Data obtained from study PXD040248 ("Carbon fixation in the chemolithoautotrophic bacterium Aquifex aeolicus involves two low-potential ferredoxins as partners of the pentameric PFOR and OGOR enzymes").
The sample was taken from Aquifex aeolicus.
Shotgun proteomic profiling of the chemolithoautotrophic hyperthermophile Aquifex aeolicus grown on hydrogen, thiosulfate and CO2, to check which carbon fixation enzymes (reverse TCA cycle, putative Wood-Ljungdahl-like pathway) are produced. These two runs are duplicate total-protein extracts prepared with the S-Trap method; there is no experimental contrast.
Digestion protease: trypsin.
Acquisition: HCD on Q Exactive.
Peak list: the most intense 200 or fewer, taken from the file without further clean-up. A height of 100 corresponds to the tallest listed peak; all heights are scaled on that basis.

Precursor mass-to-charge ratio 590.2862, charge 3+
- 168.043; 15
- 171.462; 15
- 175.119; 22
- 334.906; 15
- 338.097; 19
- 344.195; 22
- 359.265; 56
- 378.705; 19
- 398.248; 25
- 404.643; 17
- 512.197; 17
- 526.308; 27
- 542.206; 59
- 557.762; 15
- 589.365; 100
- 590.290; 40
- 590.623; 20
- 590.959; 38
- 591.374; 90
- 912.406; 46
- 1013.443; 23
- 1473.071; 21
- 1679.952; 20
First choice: RQIQETTSDYDREK, strong
Modified residues: none
Molecular formula: C72H117N23O29
Theoretical neutral mass: 1767.8388 Da
Error: -1.1 ppm
Intensity explained: 34%
Bond coverage: 5 of 13
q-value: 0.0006
Peak assignments: b6(2+) at 378.705; b3 at 398.248; b4 at 526.308; y9(2+) at 557.762; precursor(3+) at 590.290; precursor(3+) isotope at 590.623; precursor(3+) 2nd isotope at 590.959; y7 at 912.406; y8 at 1013.443